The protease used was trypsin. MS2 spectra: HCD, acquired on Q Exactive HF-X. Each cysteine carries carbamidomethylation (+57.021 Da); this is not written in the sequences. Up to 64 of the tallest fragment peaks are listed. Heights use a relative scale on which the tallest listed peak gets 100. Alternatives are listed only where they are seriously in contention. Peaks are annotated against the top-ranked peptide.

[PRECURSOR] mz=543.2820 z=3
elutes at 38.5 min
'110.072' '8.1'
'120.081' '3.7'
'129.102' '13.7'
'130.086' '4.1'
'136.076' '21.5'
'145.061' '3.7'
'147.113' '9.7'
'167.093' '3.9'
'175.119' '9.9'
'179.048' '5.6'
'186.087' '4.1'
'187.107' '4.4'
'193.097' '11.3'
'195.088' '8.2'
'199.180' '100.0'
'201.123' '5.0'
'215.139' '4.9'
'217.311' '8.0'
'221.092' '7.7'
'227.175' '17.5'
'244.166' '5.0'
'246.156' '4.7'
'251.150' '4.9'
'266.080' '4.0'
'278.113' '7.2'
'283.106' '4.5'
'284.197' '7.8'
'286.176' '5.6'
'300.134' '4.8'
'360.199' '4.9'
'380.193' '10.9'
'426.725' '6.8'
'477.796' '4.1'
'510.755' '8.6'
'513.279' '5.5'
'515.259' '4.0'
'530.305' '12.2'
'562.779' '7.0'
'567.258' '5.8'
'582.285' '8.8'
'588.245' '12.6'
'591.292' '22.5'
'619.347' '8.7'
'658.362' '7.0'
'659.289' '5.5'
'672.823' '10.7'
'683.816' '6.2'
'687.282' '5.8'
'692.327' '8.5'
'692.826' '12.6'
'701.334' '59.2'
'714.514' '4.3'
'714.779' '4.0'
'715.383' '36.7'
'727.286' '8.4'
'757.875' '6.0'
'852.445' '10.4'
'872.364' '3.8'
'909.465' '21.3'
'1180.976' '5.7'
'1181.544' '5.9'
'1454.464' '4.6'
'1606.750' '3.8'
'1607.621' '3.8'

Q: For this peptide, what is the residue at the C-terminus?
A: R = arginine.

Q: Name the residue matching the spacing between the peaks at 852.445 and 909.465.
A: Observed difference: 57.020. Matching residue: glycine (G). Residue mass: 57.021.

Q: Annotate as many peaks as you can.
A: 110.072 -> imm H, 136.076 -> imm Y, 145.061 -> int GS, 167.093 -> int GH-CO, 175.119 -> y1, 186.087 -> int QG, 193.097 -> int GY-CO, 195.088 -> int GH, 199.180 -> a2, 221.092 -> int GY, 227.175 -> b2, 246.156 -> y2, 278.113 -> int GYG, 284.197 -> b3, 360.199 -> y3, 426.725 -> y8^2+, 510.755 -> y10-NH3^2+, 513.279 -> y5-NH3, 530.305 -> y5, 562.779 -> y11^2+, 582.285 -> y12-H2O^2+, 591.292 -> y12^2+, 658.362 -> y6, 672.823 -> y13^2+, 692.327 -> y14-H2O^2+, 692.826 -> y14-NH3^2+, 701.334 -> y14^2+, 715.383 -> y7, 757.875 -> y15^2+, 852.445 -> y8, 909.465 -> y9

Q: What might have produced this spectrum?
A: LIGYGSQGHGQGLNAR
Est. probability: 0.99

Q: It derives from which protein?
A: Ketol-acid reductoisomerase, mitochondrial (A0A0F7SK34), residues 84 to 99.